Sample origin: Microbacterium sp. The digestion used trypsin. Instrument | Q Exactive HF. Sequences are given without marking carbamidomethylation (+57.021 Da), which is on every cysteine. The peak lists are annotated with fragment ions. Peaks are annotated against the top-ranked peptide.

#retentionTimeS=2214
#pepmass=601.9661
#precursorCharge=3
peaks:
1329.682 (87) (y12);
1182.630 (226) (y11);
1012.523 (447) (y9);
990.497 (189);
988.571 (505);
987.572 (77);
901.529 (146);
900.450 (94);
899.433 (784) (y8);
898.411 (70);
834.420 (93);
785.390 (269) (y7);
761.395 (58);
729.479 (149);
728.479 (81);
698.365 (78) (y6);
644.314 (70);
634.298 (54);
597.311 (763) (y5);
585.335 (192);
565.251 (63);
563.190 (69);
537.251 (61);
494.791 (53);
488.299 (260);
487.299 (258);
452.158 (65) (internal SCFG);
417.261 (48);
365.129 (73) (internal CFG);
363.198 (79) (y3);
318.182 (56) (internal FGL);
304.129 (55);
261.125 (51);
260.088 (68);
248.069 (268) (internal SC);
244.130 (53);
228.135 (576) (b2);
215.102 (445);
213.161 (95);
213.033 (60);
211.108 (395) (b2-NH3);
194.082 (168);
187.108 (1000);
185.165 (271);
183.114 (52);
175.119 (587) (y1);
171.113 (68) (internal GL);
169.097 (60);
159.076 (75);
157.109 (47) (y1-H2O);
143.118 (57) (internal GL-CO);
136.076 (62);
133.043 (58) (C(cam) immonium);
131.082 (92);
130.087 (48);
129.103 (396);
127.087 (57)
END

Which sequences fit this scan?
1. VQSCFGLINSTPHSTR, 99%

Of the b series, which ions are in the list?
b2.